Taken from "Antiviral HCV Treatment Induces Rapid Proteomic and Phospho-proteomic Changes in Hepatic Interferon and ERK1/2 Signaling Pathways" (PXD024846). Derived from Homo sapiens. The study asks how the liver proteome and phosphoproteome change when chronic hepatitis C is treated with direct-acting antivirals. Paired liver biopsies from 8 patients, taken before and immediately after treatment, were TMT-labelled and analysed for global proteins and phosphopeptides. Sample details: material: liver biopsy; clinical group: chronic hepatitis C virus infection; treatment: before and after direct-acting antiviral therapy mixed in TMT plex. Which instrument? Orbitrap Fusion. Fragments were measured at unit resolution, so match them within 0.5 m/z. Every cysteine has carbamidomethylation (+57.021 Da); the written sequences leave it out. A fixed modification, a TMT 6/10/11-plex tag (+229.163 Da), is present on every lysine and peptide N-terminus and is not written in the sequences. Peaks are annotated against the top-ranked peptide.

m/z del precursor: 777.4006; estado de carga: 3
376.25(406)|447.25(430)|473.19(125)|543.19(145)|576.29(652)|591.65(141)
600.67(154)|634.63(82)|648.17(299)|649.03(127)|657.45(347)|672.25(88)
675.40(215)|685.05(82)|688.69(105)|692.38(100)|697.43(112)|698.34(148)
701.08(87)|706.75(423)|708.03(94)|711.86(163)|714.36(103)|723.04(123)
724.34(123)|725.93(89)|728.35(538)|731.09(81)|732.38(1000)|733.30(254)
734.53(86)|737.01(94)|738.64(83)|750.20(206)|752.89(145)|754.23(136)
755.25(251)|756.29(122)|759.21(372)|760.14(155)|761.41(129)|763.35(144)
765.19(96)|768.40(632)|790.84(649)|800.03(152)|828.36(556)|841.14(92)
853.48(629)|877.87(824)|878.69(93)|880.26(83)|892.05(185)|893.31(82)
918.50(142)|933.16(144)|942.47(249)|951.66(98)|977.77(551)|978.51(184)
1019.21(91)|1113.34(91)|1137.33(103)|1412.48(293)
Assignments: 376.25 is y(1) +K, 447.25 is y(2) +A, 576.29 is y(3) +E, 675.40 is y(4) +V, 732.38 is y(5) +G, 918.50 is y(7) +SV, 761.41 is b(5), 1113.34 is b(8) +S(+79.97)AN, 600.67 is b(9)^2+ +S, 657.45 is b(10)^2+ +L, 1412.48 is b(11) +V, 706.75 is b(11)^2+, 750.20 is b(12)^2+ +S, 800.03 is b(13)^2+ +V, 828.36 is b(14)^2+ +G, 877.87 is b(15)^2+ +V, 942.47 is b(16)^2+ +E, 977.77 is b(17)^2+ +A, 714.36 is y(5)-18, 591.65 is b(9)-18^2+, 790.84 is b(13)-18^2+, 893.31 is b(16)-98^2+, 733.30 is y(5) isotope
Ranked matches:
  SVSEES(+79.97)ANSLVSVGVEAK [toss-up, 55%]
  SVS(+79.97)EESANSLVSVGVEAK [long shot, 25%]
  S(+79.97)VSEESANSLVSVGVEAK [long shot, 5%]
  something else [long shot, 15%]
These differ only in where the modification sits.
Precursor neutral mass: 2329.180 Da